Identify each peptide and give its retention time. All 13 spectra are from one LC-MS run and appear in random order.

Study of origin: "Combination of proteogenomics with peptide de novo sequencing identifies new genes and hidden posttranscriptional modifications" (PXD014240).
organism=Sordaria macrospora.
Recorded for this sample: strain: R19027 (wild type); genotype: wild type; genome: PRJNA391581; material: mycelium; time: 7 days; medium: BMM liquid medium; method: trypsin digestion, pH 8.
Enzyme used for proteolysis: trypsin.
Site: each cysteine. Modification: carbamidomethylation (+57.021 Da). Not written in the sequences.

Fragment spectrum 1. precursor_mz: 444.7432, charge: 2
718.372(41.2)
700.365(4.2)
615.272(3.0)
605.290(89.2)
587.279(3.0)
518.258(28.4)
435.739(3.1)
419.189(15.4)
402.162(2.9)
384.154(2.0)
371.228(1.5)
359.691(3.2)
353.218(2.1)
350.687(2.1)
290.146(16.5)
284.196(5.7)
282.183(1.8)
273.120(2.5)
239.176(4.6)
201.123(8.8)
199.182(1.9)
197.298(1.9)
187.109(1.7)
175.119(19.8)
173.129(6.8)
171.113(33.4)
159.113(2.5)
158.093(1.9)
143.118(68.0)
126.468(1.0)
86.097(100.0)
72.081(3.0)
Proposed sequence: GLLSVEDR
Confidence in the match: 99%
Peak annotations: [(72.081, "V immonium"), (86.097, "L/I immonium"), (143.118, "a2"), (158.093, "y1-17"), (159.113, "internal SV-28"), (171.113, "b2"), (173.129, "internal LS-28"), (175.119, "y1"), (187.109, "internal SV"), (201.123, "internal LS"), (273.120, "y2-17"), (284.196, "b3"), (290.146, "y2"), (350.687, "y6-18^2"), (353.218, "b4-18"), (359.691, "y6^2"), (371.228, "b4"), (402.162, "y3-17"), (419.189, "y3"), (435.739, "precursor-18^2"), (518.258, "y4"), (587.279, "y5-18"), (605.290, "y5"), (700.365, "y6-18"), (718.372, "y6")]
RT: 30.2 min

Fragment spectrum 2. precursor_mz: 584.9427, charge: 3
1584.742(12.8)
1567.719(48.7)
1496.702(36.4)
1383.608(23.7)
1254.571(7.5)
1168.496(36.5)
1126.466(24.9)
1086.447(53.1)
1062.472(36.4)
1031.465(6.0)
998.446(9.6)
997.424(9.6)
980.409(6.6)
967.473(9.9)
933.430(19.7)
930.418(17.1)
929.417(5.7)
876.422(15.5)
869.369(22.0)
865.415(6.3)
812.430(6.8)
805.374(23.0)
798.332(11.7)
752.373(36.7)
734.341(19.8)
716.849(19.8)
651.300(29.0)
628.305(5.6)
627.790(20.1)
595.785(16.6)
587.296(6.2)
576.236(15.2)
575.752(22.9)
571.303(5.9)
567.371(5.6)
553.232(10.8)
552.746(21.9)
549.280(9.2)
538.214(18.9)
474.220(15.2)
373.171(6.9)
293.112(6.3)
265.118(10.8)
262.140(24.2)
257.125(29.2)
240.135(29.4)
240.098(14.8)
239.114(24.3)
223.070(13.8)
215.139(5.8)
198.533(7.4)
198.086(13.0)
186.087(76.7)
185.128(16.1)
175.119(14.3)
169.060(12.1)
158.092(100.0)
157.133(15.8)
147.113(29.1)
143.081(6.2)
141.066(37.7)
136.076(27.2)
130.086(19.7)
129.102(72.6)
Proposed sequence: NAALEKEQAM(ox)IM(ox)EDK
Confidence in the match: 99%
Peak annotations: [(129.102, "y1-18"), (130.086, "y1-17"), (143.081, "internal AA"), (147.113, "y1"), (157.133, "internal AL-28"), (158.092, "a2"), (169.060, "b2-17"), (185.128, "internal AL"), (186.087, "b2"), (239.114, "b3-18"), (240.098, "b3-17"), (257.125, "b3"), (262.140, "y2"), (373.171, "y3-18"), (474.220, "y4-64"), (538.214, "y4"), (595.785, "y10-64^2"), (627.790, "y10^2"), (651.300, "y5"), (734.341, "y6-64"), (798.332, "y6"), (805.374, "y7-64"), (869.369, "y7"), (933.430, "y8-64"), (980.409, "y8-17"), (997.424, "y8"), (1062.472, "y9-64"), (1126.466, "y9"), (1254.571, "y10"), (1383.608, "y11"), (1496.702, "y12"), (1567.719, "y13")]
RT: 18.3 min

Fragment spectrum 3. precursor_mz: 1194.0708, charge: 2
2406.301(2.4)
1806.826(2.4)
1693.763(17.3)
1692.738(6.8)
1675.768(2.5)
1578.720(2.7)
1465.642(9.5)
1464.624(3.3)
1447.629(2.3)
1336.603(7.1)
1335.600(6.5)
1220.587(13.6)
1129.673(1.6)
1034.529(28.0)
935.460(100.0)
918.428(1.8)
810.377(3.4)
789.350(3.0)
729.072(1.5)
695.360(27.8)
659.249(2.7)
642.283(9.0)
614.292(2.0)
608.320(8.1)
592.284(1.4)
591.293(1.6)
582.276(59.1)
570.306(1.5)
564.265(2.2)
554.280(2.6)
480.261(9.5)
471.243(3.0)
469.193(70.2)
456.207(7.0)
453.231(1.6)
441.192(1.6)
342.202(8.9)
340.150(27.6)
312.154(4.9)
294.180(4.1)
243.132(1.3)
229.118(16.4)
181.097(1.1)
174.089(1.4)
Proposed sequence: (pyro)-QEVELIDLEDGEVPTEQWFK
Confidence in the match: 99%
Peak annotations: [(229.118, "internal EV"), (243.132, "internal EL"), (294.180, "y2"), (312.154, "a3"), (340.150, "b3"), (342.202, "internal VEL"), (456.207, "internal PTEQ"), (469.193, "b4"), (471.243, "internal EVEL"), (480.261, "y3"), (554.280, "a5"), (564.265, "b5-18"), (582.276, "b5"), (591.293, "y4-17"), (608.320, "y4"), (642.283, "internal PTEQW"), (695.360, "b6"), (789.350, "internal PTEQWF"), (918.428, "y7-17"), (935.460, "y7"), (1034.529, "y8"), (1220.587, "y10"), (1447.629, "y12-17")]
RT: 113.7 min

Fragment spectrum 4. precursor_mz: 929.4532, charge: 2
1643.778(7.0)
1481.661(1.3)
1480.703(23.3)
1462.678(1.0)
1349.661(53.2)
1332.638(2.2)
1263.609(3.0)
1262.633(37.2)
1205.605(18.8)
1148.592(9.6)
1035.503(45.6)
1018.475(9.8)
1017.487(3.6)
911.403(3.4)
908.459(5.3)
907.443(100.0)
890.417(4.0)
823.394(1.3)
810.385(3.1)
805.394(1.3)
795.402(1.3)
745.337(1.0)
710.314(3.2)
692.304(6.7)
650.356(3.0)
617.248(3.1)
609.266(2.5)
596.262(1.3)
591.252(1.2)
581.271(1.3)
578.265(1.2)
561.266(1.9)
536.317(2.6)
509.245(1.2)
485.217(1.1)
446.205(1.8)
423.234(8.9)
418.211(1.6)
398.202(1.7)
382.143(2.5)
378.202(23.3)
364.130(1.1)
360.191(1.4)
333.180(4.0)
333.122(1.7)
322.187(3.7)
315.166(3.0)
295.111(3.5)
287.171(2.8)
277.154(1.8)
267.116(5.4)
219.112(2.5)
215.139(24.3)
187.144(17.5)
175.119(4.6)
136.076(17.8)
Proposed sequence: TLYMSGGIQPCNITFR
Confidence in the match: 99%
Peak annotations: [(136.076, "Y immonium"), (175.119, "y1"), (187.144, "a2"), (215.139, "b2"), (267.116, "internal YM-28"), (277.154, "internal LY"), (295.111, "internal YM"), (315.166, "internal SGGI"), (322.187, "y2"), (333.122, "internal MSGG"), (360.191, "b3-18"), (364.130, "internal YMS-18"), (378.202, "b3"), (382.143, "internal YMS"), (423.234, "y3"), (485.217, "internal PCNI"), (509.245, "b4"), (536.317, "y4"), (578.265, "b5-18"), (650.356, "y5"), (692.304, "b7-18"), (710.314, "b7"), (795.402, "a8"), (805.394, "b8-18"), (810.385, "y6"), (823.394, "b8"), (890.417, "y7-17"), (907.443, "y7"), (1017.487, "y8-18"), (1018.475, "y8-17"), (1035.503, "y8"), (1148.592, "y9"), (1205.605, "y10"), (1262.633, "y11"), (1332.638, "y12-17"), (1349.661, "y12"), (1462.678, "y13-18"), (1480.703, "y13"), (1643.778, "y14")]
RT: 65.9 min

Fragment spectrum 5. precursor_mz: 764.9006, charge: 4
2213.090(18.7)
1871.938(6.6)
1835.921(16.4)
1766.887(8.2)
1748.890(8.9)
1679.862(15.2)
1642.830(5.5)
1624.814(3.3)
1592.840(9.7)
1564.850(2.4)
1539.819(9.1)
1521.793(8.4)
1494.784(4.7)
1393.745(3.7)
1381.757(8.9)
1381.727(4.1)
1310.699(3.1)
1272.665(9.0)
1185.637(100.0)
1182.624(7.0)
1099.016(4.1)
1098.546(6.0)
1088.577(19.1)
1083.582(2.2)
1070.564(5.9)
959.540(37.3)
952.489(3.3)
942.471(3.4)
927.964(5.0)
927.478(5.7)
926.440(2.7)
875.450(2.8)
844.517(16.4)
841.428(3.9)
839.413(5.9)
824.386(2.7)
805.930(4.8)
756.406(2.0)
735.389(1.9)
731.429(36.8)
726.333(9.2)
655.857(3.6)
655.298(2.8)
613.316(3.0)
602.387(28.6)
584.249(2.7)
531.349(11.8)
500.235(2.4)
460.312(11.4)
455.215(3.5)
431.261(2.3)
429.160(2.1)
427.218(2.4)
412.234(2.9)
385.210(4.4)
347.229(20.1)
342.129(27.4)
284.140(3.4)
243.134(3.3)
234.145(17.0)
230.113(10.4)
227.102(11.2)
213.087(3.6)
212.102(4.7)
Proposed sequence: QTPWKEATKEIVGAASSSPEDLEAAILSK
Confidence in the match: 99%
Peak annotations: [(212.102, "b2-18"), (213.087, "b2-17"), (227.102, "internal PE"), (230.113, "b2"), (234.145, "y2"), (243.134, "internal EI"), (284.140, "internal PW"), (342.129, "internal PED"), (347.229, "y3"), (385.210, "internal LEAA"), (412.234, "internal PWK"), (429.160, "internal SPED"), (455.215, "internal PEDL"), (460.312, "y4"), (531.349, "y5"), (602.387, "y6"), (731.429, "y7"), (805.930, "b15^2"), (824.386, "b7-17"), (844.517, "y8"), (927.478, "b18-18^2"), (927.964, "b18-17^2"), (942.471, "b8"), (959.540, "y9"), (1070.564, "b9"), (1088.577, "y10"), (1185.637, "y11"), (1272.665, "y12"), (1393.745, "b12-18"), (1521.793, "b14-18"), (1539.819, "b14"), (1592.840, "b15-18"), (1679.862, "b16-18"), (1871.938, "b18"), (2213.090, "b21")]
RT: 73.2 min

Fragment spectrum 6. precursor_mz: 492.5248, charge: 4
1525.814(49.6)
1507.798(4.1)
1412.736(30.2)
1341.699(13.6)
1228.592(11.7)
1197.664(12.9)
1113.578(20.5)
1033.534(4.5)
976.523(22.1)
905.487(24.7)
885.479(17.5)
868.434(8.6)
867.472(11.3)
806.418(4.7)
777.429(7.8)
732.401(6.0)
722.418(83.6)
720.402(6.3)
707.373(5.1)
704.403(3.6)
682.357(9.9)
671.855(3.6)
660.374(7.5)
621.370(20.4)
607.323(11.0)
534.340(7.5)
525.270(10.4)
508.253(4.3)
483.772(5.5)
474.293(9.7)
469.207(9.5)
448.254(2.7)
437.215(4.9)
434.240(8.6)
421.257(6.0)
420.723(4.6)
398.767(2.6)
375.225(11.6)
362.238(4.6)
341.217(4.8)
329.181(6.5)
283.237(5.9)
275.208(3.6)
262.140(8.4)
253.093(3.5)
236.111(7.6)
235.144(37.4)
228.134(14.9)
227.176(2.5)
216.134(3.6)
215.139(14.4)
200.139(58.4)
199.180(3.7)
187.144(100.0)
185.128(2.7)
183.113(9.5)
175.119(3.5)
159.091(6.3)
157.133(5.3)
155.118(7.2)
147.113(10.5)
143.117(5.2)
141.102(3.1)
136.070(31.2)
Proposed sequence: TINILAIDHAGAGINMSKK
Confidence in the match: 99%
Peak annotations: [(147.113, "y1"), (157.133, "internal LA-28"), (185.128, "internal LA"), (187.144, "a2"), (199.180, "internal IL-28"), (200.139, "internal IN-28"), (215.139, "b2"), (216.134, "internal SK"), (227.176, "internal IL"), (228.134, "internal IN"), (253.093, "internal DH"), (275.208, "y2"), (329.181, "b3"), (341.217, "internal INI"), (362.238, "y3"), (437.215, "internal AIDH"), (607.323, "y5"), (720.402, "y6"), (777.429, "y7"), (905.487, "y9"), (976.523, "y10"), (1113.578, "y11"), (1341.699, "y13"), (1412.736, "y14"), (1507.798, "y15-18"), (1525.814, "y15")]
RT: 49.1 min

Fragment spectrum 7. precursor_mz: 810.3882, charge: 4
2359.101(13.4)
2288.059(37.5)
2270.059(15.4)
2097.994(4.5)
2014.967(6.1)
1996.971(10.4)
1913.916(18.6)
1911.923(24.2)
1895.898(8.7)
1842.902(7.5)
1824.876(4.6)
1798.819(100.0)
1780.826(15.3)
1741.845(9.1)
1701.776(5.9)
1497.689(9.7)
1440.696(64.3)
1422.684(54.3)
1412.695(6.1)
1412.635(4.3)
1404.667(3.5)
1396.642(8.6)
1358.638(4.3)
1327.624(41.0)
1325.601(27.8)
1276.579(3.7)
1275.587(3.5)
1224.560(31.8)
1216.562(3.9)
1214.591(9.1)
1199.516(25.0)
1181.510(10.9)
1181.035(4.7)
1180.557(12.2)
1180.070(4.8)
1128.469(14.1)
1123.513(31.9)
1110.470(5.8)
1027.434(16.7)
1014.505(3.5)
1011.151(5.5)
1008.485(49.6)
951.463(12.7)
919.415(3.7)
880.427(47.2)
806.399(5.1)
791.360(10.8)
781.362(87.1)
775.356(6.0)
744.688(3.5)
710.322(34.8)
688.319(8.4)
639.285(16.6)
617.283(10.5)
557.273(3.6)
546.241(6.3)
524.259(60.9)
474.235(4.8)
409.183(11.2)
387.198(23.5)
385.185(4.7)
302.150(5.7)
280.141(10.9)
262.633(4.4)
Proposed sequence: AHAEHAASHDTAKLPGFTATTDGAVAADHPDR
Confidence in the match: 98%
Peak annotations: [(262.633, "y4^2"), (280.141, "b3"), (302.150, "internal PGF"), (387.198, "y3"), (409.183, "b4"), (474.235, "internal PGFTA"), (524.259, "y4"), (546.241, "b5"), (617.283, "b6"), (639.285, "y5"), (688.319, "b7"), (710.322, "y6"), (775.356, "b8"), (781.362, "y7"), (880.427, "y8"), (951.463, "y9"), (1008.485, "y10"), (1027.434, "b10"), (1110.470, "b11-18"), (1123.513, "y11"), (1128.469, "b11"), (1180.070, "b24^2"), (1181.510, "b12-18"), (1199.516, "b12"), (1224.560, "y12"), (1325.601, "y13"), (1327.624, "b13"), (1396.642, "y14"), (1412.695, "a14"), (1422.684, "b14-18"), (1440.696, "b14"), (1497.689, "y15"), (1701.776, "y17"), (1741.845, "b17"), (1780.826, "y18-18"), (1798.819, "y18"), (1824.876, "b18-18"), (1842.902, "b18"), (1895.898, "b19-18"), (1911.923, "y19"), (1913.916, "b19"), (1996.971, "b20-18"), (2014.967, "b20"), (2097.994, "b21-18"), (2270.059, "b23-18"), (2288.059, "b23"), (2359.101, "b24")]
RT: 24.9 min

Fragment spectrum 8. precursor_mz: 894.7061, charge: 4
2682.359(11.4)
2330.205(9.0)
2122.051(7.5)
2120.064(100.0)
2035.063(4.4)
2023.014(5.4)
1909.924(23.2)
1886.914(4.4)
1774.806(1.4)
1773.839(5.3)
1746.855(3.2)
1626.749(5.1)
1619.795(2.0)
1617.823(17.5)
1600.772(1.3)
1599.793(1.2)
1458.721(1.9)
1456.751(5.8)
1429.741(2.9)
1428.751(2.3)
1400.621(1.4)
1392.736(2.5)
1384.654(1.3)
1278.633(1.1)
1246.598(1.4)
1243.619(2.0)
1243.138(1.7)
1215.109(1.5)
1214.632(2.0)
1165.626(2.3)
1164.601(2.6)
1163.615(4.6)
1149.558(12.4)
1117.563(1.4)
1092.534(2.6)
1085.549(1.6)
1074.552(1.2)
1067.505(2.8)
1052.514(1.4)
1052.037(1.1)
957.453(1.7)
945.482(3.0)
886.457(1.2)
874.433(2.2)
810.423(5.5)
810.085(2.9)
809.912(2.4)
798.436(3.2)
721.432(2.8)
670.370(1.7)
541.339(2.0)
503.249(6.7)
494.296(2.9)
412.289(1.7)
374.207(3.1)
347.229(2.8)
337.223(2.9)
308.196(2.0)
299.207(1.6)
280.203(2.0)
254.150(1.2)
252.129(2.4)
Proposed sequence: LGKIEEQFM(ox)GPPIPLYEPLEDGRNDNIFISK
Confidence in the match: 99%
Peak annotations: [(299.207, "b3"), (308.196, "internal PPI"), (347.229, "y3"), (374.207, "internal PLY"), (412.289, "b4"), (494.296, "y4"), (503.249, "internal PLYE"), (541.339, "b5"), (670.370, "b6"), (721.432, "y6"), (798.436, "b7"), (1052.037, "y18-17^2"), (1092.534, "b9"), (1149.558, "b10"), (1163.615, "y10"), (1246.598, "b11"), (1278.633, "y11"), (1428.751, "a13"), (1456.751, "b13"), (1599.793, "y14-18"), (1600.772, "y14-17"), (1617.823, "y14"), (1746.855, "y15"), (1909.924, "y16"), (2023.014, "y17"), (2120.064, "y18"), (2330.205, "y20")]
RT: 82.2 min

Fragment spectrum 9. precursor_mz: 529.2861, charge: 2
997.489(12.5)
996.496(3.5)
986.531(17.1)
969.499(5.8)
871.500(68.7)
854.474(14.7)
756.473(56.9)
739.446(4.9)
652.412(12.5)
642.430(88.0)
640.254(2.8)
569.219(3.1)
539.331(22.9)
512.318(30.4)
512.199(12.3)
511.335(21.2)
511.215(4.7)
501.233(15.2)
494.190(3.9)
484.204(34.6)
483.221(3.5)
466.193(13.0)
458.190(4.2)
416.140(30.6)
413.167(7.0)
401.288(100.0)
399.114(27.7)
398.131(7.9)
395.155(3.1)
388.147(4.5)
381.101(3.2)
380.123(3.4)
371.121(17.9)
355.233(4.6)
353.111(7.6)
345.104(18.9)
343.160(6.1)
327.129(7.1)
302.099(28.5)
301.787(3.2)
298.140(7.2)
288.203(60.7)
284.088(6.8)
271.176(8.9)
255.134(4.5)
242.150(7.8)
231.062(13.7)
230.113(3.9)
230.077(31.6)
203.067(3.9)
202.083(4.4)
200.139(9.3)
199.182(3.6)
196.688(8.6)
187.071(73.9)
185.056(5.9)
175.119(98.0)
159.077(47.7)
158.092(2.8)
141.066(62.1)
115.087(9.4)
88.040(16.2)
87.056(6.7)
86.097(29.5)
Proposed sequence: ADDNIQLIR
Confidence in the match: 99%
Peak annotations: [(86.097, "L/I immonium"), (87.056, "N immonium"), (88.040, "D immonium"), (158.092, "y1-17"), (159.077, "a2"), (175.119, "y1"), (187.071, "b2"), (202.083, "internal DN-28"), (203.067, "internal DD-28"), (230.077, "internal DN"), (231.062, "internal DD"), (242.150, "internal IQ"), (271.176, "y2-17"), (284.088, "b3-18"), (288.203, "y2"), (302.099, "b3"), (343.160, "internal DNI"), (345.104, "internal DDN"), (355.233, "internal IQL"), (388.147, "a4"), (398.131, "b4-18"), (399.114, "b4-17"), (401.288, "y3"), (416.140, "b4"), (458.190, "internal DDNI"), (511.215, "b5-18"), (511.335, "y4-18"), (512.199, "b5-17"), (512.318, "y4-17"), (640.254, "b6-17"), (642.430, "y5"), (739.446, "y6-17"), (756.473, "y6"), (854.474, "y7-17"), (871.500, "y7"), (969.499, "y8-17"), (986.531, "y8")]
RT: 36.8 min

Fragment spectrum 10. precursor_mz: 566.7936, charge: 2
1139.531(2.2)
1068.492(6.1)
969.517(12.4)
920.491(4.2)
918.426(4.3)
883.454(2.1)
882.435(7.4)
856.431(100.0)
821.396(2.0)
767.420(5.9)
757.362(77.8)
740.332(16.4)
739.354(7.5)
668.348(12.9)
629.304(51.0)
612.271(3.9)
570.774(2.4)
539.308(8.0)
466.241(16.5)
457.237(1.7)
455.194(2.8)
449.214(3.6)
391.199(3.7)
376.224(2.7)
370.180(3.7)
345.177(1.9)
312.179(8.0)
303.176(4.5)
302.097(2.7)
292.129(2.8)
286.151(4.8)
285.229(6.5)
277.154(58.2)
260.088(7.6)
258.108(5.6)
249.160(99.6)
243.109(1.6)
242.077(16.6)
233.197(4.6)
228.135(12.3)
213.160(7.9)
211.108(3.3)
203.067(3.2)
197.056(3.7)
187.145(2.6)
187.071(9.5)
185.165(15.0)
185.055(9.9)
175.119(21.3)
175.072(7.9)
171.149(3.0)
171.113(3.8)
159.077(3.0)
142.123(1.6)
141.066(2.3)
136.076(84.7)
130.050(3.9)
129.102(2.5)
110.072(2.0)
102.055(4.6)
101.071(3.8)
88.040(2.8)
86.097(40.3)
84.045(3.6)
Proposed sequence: YLVQYYQR
Confidence in the match: 99%
Peak annotations: [(84.045, "Q-17 immonium"), (86.097, "L/I immonium"), (101.071, "Q immonium"), (136.076, "Y immonium"), (175.119, "y1"), (185.165, "internal LV-28"), (213.160, "internal LV"), (228.135, "internal VQ"), (249.160, "a2"), (277.154, "b2"), (286.151, "y2-17"), (292.129, "internal QY"), (303.176, "y2"), (376.224, "b3"), (391.199, "internal VQY"), (449.214, "y3-17"), (455.194, "internal QYY"), (466.241, "y3"), (612.271, "y4-17"), (629.304, "y4"), (740.332, "y5-17"), (757.362, "y5"), (856.431, "y6"), (969.517, "y7")]
RT: 34.0 min

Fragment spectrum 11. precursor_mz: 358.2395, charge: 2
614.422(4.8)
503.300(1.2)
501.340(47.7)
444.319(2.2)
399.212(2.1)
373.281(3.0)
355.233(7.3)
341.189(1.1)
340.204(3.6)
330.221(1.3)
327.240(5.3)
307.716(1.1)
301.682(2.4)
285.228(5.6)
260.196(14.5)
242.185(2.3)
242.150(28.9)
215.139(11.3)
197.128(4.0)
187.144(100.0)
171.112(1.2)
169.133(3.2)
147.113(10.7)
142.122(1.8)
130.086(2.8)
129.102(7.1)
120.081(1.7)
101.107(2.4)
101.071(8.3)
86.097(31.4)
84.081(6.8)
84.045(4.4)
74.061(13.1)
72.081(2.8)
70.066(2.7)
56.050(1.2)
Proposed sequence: TLGALLK
Confidence in the match: 99%
Peak annotations: [(74.061, "a1"), (84.081, "K-17 immonium"), (86.097, "L/I immonium"), (101.107, "K immonium"), (129.102, "y1-18"), (130.086, "y1-17"), (147.113, "y1"), (171.112, "internal LG"), (187.144, "a2"), (197.128, "b2-18"), (215.139, "b2"), (242.150, "internal LGA"), (242.185, "y2-18"), (260.196, "y2"), (307.716, "y6^2"), (355.233, "internal LGAL"), (373.281, "y3"), (444.319, "y4"), (501.340, "y5"), (614.422, "y6")]
RT: 33.2 min

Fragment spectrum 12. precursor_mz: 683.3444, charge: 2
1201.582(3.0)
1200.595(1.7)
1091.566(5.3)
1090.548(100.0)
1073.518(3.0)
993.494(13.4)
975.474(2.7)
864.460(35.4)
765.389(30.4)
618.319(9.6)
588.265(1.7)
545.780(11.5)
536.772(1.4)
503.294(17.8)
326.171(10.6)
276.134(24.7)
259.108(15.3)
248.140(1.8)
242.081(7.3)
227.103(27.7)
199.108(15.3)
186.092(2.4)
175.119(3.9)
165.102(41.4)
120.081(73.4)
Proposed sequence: FQPEVFDTNLR
Confidence in the match: 99%
Peak annotations: [(120.081, "F immonium"), (175.119, "y1"), (199.108, "internal PE-28"), (227.103, "internal PE"), (248.140, "a2"), (259.108, "b2-17"), (276.134, "b2"), (326.171, "internal PEV"), (503.294, "y4"), (536.772, "y9-18^2"), (545.780, "y9^2"), (588.265, "internal PEVFD"), (618.319, "y5"), (765.389, "y6"), (864.460, "y7"), (993.494, "y8"), (1073.518, "y9-17"), (1090.548, "y9"), (1200.595, "y10-18"), (1201.582, "y10-17")]
RT: 55.4 min

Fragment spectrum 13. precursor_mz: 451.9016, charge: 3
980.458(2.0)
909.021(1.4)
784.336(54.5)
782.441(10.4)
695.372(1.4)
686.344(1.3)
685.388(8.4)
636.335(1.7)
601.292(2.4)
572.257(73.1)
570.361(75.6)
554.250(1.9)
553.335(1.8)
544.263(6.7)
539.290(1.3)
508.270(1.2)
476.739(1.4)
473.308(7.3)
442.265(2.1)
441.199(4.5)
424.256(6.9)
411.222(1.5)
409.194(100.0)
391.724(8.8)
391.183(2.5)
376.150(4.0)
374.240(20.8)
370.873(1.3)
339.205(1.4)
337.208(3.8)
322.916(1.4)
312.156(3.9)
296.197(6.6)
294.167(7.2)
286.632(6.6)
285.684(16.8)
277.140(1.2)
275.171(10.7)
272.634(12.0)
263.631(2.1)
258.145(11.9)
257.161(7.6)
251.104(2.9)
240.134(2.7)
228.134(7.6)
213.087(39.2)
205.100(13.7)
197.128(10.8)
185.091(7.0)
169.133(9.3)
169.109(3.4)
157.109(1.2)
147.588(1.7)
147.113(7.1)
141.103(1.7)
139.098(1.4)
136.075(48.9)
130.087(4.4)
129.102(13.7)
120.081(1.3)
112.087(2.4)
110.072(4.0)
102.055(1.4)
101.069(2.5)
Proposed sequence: RHDYPDPVVQK
Confidence in the match: 99%
Peak annotations: [(101.069, "Q immonium"), (110.072, "H immonium"), (112.087, "R-17 immonium"), (129.102, "y1-18"), (130.087, "y1-17"), (136.075, "Y immonium"), (147.113, "y1"), (147.588, "b2^2"), (169.133, "internal PV-28"), (185.091, "internal PD-28"), (197.128, "internal PV"), (205.100, "b3^2"), (213.087, "internal PD"), (228.134, "internal VQ"), (257.161, "y2-18"), (258.145, "y2-17"), (275.171, "y2"), (277.140, "b2-17"), (285.684, "y5^2"), (286.632, "b4^2"), (294.167, "b2"), (296.197, "internal PVV"), (312.156, "internal DPV"), (374.240, "y3"), (376.150, "internal DYP"), (391.183, "b3-18"), (391.724, "y7^2"), (409.194, "b3"), (411.222, "internal DPVV"), (424.256, "internal PVVQ"), (441.199, "b7^2"), (473.308, "y4"), (544.263, "a4"), (553.335, "y5-17"), (554.250, "b4-18"), (570.361, "y5"), (572.257, "b4"), (636.335, "internal PDPVVQ"), (685.388, "y6"), (782.441, "y7"), (784.336, "b6"), (980.458, "b8")]
RT: 10.4 min